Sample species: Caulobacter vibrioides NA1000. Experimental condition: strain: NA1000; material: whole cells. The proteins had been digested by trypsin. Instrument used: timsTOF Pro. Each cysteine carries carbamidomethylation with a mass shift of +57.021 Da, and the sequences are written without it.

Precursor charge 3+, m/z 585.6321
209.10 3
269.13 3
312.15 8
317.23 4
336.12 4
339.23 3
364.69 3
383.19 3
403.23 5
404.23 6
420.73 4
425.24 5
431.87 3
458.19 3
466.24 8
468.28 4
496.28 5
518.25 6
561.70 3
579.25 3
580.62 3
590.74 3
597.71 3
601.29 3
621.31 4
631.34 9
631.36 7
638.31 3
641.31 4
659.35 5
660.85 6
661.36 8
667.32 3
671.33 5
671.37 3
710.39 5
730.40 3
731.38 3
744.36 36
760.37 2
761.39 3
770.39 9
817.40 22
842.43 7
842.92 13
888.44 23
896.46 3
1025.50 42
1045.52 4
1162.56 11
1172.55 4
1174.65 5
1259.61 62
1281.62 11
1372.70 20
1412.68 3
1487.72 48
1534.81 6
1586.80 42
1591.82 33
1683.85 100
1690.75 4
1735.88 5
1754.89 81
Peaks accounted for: y3 403.23 | y4 518.25 | y5 631.34 | y6 760.37 | y7 817.40 | y8 888.44 | y9 1025.50 | y10 1162.56 | y11 1259.61 | y12 1372.70 | y13 1487.72 | y13 2+ 744.36 | y14 1586.80 | y15 1683.85 | y15 2+ 842.43 | b4 383.19 | b5 496.28 | b7 730.40 | y11-H2O 2+ 621.31 | a5 468.28 | prec 1754.89 | internal HA 209.10 | internal PVD 312.15 | internal PVDL 425.24 | internal PVDLPH 659.35 | y15 2+ isotope 842.92
Call: APVDLPHHAGELDVER
Certainty: secure
Runners-up: none
Mods: none
Theoretical neutral mass: 1753.8747 Da
Precursor error: -0.2 ppm
Share of listed intensity explained: 75%
Cleavages seen: 13 of 15
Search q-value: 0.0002
Protein match: Probable glycine dehydrogenase (decarboxylating) subunit 1 (gcvPA, B8H4V4)
Residues: 38-53